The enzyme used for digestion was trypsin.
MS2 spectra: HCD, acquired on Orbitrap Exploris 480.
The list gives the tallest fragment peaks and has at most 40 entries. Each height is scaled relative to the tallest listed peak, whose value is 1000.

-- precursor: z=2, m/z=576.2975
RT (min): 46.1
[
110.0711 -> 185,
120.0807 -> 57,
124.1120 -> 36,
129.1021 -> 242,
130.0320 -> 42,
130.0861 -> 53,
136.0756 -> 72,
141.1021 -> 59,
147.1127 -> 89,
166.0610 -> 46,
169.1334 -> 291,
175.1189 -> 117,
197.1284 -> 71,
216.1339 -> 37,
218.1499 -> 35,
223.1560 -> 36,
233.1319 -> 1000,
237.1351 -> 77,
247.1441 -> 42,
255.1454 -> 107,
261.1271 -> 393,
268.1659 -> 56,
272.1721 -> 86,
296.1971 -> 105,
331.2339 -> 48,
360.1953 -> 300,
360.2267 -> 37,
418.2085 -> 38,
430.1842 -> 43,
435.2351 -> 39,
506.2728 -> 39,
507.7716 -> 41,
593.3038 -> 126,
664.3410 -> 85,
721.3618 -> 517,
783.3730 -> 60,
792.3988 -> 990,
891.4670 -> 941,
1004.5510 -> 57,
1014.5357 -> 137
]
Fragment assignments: 233.13 [a2], 792.40 [y8], 891.47 [y9], 721.36 [y7], 261.13 [b2], 360.20 [b3], 593.30 [y5], 175.12 [y1], 255.15 [y2-NH3], 296.20 [b3-CH4SO], 272.17 [y2], 664.34 [y6], 136.08 [Y immonium], 197.13 [b2-CH4SO], 1004.55 [y10], 435.24 [y3], 506.27 [y4], 418.21 [y3-NH3]
Candidate sequences:
1. M(+15.99)IVAGASAYPR (secure)
Chemical formula: C50H82N14O15S | Theoretical neutral mass: 1150.5805 Da | Precursor mass error: -0.0 ppm | Matched intensity: 74% | Bond coverage: 10 of 10 | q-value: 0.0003 | Observed mass: 1150.580 Da | Order not shown by the fragments: none